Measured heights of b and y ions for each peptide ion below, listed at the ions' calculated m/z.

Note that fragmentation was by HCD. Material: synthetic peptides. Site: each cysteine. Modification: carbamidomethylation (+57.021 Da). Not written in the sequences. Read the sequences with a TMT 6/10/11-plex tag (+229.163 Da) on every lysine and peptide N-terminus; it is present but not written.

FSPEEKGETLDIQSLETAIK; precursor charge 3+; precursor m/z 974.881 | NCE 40
376.276	79	y1
377.239	30	b1
464.271	28	b2
489.360	33	y2
560.397	29	y3
588.837	7	b6++
617.348	5	b7++
661.445	31	y4
681.869	17	b8++
690.366	13	b4
732.393	13	b9++
788.935	10	b10++
790.487	23	y5
819.409	13	b5
846.448	100	b11++
902.990	13	b12++
967.020	16	b13++
990.603	21	y7
1010.536	9	b14++
1118.662	11	y8
1131.599	5	b16++
1176.667	3	b6
1230.186	3	y18++
1231.746	10	y9
1233.688	3	b7
1274.183	2	b19++
1346.773	4	y10
1362.731	2	b8
1691.889	4	b11

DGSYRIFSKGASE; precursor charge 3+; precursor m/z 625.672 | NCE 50
148.060	26	y1
235.092	24	y2
345.197	56	b1
402.219	34	b2
404.711	20	b5++
461.253	44	b6++
489.251	100	b3
534.787	2	b7++
578.303	3	b8++
652.314	31	b4
693.883	2	y10++
720.409	12	y5
737.399	2	y11++
765.909	2	y12++
807.441	13	y6
954.509	8	y7
1067.593	3	y8
1068.568	2	b7
1155.600	3	b8

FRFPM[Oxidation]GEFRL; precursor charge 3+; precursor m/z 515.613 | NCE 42
132.102	10	y1
267.173	100	b2++
288.203	7	y2
340.708	12	b3++
377.239	31	b1
389.234	4	b4++
433.215	3	y7++
435.271	51	y3
533.340	3	b2
555.784	7	b7++
564.314	5	y4
621.336	43	y5
629.318	3	b8++
768.371	3	y6

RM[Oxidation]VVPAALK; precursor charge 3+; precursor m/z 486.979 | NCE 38
193.639	11	b1++
245.184	4	y2++
267.157	19	b2++
280.702	2	y3++
316.691	20	b3++
364.747	31	y5++
366.225	22	b4++
376.276	98	y1
386.271	6	b1
414.752	8	b5++
450.270	11	b6++
485.789	9	b7++
489.360	73	y2
560.397	86	y3
631.434	62	y4
728.487	100	y5
731.444	7	b4
827.555	3	y6
899.533	2	b6
926.624	3	y7
970.571	2	b7

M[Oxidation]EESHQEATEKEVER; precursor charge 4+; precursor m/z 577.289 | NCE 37
175.119	36	y1
304.162	3	y2
377.206	3	b1
403.230	8	y3
430.195	9	b5++
445.269	10	y5++
483.258	2	y10+++
494.224	14	b6++
506.248	6	b2
509.790	10	y6++
528.944	19	y11+++
532.273	4	y4
557.955	15	y12+++
558.745	7	b7++
560.314	23	y7++
592.294	2	b11+++
594.264	3	b8++
595.833	61	y8++
600.969	2	y13+++
635.291	18	b3
643.983	3	y14+++
660.354	100	y9++
711.345	2	b14+++
722.323	27	b4
724.383	92	y10++
792.913	7	y11++
836.429	5	y12++
859.382	6	b5
900.950	1	y13++
965.471	3	y14++
1119.621	2	y7
1190.658	1	y8

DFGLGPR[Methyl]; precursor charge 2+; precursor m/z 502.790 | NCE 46
189.135	32	y1
286.187	8	y2
343.209	8	y3
345.197	61	b1
456.293	4	y4
492.266	31	b2
513.314	8	y5
549.287	100	b3
660.383	39	y6
662.371	28	b4
719.393	26	b5

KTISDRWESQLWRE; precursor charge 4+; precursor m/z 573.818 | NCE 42
148.060	18	y1
294.218	24	b1++
304.162	14	y2
344.742	28	b2++
387.245	15	b6+++
401.284	25	b3++
444.800	13	b4++
490.241	26	y3
492.285	13	b8+++
502.313	100	b5++
521.296	12	b9+++
563.982	46	b10+++
580.364	6	b6++
587.428	11	b1
601.677	6	b11+++
603.325	28	y4
645.323	24	y9++
663.703	8	b12+++
731.383	16	y5
781.441	7	b9++
802.894	5	y12++
818.416	52	y6
845.470	24	b10++
853.418	6	y13++
947.458	16	y7
1003.619	5	b5
1133.537	11	y8